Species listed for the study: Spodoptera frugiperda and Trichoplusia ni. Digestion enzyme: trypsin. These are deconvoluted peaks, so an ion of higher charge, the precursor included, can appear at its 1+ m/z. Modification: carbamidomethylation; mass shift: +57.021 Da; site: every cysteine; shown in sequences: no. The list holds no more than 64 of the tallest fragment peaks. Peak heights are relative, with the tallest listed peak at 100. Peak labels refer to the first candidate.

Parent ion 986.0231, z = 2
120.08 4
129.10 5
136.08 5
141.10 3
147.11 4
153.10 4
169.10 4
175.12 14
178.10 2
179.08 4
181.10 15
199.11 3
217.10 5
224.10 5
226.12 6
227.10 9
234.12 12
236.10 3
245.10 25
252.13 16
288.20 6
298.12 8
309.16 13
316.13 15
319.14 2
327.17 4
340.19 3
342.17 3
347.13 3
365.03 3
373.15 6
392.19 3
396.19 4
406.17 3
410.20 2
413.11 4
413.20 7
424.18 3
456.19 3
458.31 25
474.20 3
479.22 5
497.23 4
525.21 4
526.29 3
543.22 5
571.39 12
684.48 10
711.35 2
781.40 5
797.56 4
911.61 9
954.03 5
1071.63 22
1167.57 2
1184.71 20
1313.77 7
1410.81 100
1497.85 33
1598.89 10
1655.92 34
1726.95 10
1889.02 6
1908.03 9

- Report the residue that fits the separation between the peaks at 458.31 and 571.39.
  The difference is 113.08, which corresponds to leucine or isoleucine (L/I), residue mass 113.08.

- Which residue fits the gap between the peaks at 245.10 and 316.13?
  The gap equals 71.03 and corresponds to alanine (A), which has a residue mass of 71.04.

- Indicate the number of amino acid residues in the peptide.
  Length: 18 residues.

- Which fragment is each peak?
  y1 = 175.12, y2 = 288.20, y4 = 458.31, y5 = 571.39, y6 = 684.48, y7 = 797.56, y8 = 911.61, y9 = 1071.63, y10 = 1184.71, y11 = 1313.77, y12 = 1410.81, y13 = 1497.85, y14 = 1598.89, y15 = 1655.92, y16 = 1726.95, b2 = 245.10, b3 = 316.13, b4 = 373.15, b5 = 474.20, b2-CH4SO = 181.10, b3-CH4SO = 252.13, b3-H2O = 298.12, b4-CH4SO = 309.16, b5-CH4SO = 410.20, b5-H2O = 456.19, b6-CH4SO = 497.23, b6-H2O = 543.22, a2 = 217.10, precursor-CH4SO^2+ = 954.03, internal PA-CO = 141.10, internal PA = 169.10, internal PE-CO = 199.11, internal PAG = 226.12, internal PE = 227.10, internal PAGT = 327.17, internal PEL = 340.19

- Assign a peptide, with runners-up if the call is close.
  #1 M(+15.99)PAGTSPELCNLLIGLLR [99%]

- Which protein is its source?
  Serine/threonine-protein kinase unc-51 isoform X1 (LOC118268755, A0A9R0EJK7, Spodoptera frugiperda), residues 253 to 270; it is shared, with other genes numbering 2.

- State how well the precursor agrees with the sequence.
  Taking 986.0237 as the calculated m/z, the error equals -0.6 ppm.

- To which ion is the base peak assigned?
  m/z 1410.81 corresponds to y12, i.e. the last 12 residues (PELCNLLIGLLR), charge 1+.